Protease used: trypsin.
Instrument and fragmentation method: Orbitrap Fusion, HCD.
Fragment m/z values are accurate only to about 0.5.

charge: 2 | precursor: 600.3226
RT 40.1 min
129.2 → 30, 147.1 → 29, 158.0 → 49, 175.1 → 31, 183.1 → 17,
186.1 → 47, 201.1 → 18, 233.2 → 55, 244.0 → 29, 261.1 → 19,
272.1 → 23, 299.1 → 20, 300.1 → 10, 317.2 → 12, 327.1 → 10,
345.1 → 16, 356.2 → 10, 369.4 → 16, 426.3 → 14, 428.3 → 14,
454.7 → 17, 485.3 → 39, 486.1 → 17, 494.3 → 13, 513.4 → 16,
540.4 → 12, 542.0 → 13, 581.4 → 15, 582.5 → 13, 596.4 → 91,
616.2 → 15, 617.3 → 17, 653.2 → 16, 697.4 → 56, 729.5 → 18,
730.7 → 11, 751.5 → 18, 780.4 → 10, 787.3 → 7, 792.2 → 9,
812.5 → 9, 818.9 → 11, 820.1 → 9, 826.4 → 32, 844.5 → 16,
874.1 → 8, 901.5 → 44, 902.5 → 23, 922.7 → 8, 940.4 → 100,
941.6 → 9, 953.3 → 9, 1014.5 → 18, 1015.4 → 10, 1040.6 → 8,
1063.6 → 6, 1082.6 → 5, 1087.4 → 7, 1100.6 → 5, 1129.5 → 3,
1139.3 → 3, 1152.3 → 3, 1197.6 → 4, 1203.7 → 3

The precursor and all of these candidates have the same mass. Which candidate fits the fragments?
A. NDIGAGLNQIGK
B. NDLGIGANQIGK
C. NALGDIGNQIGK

Answer: C

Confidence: 99%
Peaks accounted for: 129.2 [y1-H2O]; 147.1 [y1]; 158.0 [a2]; 186.1 [b2]; 299.1 [b3]; 317.2 [y3]; 356.2 [b4]; 616.2 [y6]; 729.5 [y7]; 844.5 [y8]; 901.5 [y9]; 902.5 [y9 isotope]; 1014.5 [y10]; 1015.4 [y10 isotope]